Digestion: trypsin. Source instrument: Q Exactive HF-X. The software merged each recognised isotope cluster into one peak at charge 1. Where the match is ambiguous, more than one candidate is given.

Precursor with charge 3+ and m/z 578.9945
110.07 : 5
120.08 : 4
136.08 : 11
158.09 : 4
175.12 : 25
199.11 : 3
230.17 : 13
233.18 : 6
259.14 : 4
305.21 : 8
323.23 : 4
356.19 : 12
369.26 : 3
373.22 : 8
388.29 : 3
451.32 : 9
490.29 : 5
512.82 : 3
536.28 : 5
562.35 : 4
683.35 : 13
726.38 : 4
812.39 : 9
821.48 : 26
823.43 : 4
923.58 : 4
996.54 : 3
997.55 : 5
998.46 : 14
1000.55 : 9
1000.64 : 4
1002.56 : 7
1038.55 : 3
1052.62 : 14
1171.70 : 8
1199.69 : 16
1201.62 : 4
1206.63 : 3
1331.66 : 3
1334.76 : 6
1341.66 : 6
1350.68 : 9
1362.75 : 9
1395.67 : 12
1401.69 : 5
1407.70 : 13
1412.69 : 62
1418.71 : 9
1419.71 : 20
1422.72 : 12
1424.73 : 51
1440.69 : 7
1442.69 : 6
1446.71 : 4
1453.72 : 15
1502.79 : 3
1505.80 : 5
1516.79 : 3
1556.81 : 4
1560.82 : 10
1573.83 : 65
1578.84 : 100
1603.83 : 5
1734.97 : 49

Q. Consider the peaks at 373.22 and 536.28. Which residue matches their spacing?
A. The distance between the peaks is 163.06, which fits the residue mass of tyrosine (Y), 163.06.

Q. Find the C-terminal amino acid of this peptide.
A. R, arginine.

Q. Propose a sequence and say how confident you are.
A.
* [+304.2071]-K[+304.2071]GEEFYPTR | very high, 99%

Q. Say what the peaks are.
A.
mz,ion
120.08,imm. F
136.08,imm. Y
158.09,y1-NH3
175.12,y1
259.14,y2-NH3
305.21,tag ion
356.19,y3-NH3
369.26,b1(2+)
373.22,y3
536.28,y4
683.35,y5
812.39,y6
923.58,b3
998.46,y8
1052.62,b4
1171.70,a5
1199.69,b5
1334.76,a6
1362.75,b6
1734.97,p

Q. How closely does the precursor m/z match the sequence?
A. +1.1 ppm, based on a calculated m/z of 578.9939.

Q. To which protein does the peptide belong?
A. IgGFc-binding protein-like (LOC103051109, A0A9F2R171), residues 893 to 901.

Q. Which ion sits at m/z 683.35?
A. m/z 683.35 corresponds to y5, i.e. the last 5 residues (FYPTR), charge 1+.

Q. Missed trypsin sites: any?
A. 1, on the C-terminal side of K1.